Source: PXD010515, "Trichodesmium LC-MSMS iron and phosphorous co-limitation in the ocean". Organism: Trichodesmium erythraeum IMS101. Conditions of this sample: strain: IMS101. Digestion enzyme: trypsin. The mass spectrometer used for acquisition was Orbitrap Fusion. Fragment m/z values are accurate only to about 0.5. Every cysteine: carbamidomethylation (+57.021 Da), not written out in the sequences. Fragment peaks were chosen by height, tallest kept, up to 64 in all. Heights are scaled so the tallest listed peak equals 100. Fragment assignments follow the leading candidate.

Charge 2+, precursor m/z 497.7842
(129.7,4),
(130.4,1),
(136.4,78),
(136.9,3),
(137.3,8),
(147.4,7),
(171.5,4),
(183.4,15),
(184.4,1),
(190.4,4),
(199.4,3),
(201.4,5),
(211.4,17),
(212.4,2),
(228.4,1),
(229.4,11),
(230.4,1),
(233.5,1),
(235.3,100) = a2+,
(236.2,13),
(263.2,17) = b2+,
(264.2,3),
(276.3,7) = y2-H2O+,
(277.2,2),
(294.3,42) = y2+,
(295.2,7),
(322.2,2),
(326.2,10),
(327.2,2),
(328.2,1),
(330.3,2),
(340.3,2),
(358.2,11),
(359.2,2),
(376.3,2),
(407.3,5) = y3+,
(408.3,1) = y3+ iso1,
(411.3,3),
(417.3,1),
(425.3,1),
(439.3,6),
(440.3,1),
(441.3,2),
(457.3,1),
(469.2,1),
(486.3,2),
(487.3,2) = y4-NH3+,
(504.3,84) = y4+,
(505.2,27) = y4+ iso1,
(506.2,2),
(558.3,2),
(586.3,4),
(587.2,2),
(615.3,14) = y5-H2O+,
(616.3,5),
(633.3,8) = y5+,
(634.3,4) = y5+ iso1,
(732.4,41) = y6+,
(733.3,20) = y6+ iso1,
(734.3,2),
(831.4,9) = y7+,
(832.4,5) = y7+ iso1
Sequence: YVVEPIFK
Confidence in the match: confident, 99%
PTMs: none | Mass error: +0.3 ppm | Matched intensity: 60% | Protein match: S-adenosylmethionine synthase (metK, Q10VU5) | Residues the ladder does not order: F7-K8